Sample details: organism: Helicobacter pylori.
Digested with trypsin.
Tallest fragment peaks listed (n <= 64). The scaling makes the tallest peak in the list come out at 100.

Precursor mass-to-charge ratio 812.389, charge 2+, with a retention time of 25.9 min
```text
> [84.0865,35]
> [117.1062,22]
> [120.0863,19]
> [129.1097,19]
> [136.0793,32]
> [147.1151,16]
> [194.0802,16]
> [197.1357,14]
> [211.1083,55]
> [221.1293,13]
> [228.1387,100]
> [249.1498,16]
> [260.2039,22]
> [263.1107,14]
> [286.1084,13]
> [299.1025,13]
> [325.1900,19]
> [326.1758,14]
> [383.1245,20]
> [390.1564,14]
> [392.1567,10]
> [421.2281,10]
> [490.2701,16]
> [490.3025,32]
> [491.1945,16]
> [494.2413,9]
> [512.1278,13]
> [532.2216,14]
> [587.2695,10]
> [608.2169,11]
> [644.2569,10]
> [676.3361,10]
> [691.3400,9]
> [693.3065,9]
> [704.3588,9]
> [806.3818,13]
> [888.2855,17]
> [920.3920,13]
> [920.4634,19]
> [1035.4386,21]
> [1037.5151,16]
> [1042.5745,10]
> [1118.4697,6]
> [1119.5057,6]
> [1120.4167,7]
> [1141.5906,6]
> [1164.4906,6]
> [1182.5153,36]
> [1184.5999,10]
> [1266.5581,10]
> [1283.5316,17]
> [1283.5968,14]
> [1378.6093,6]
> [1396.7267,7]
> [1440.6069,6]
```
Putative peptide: VQITFDNNSDTEIK, probability 99%
Elemental formula: C69H110N18O27
Intensity explained: 43%
Backbone bonds with an ion: 9 of 13
Order not shown by the fragments: V1-Q2, N8-D10, T11-E12
Ion assignments: b2 = 228.1387 | b2-NH3 = 211.1083 | y10 = 1182.5153 | y4 = 490.3025 | y2 = 260.2039 | y9 = 1035.4386 | y8 = 920.4634 | y1 = 147.1151 | internal-QITF = 490.2701 | internal-FDNN = 491.1945 | y11 = 1283.5968 | y7 = 806.3818 | y11-NH3 = 1266.5581 | b6 = 704.3588 | y12 = 1396.7267 | y10-H2O = 1164.4906 | y12-H2O = 1378.6093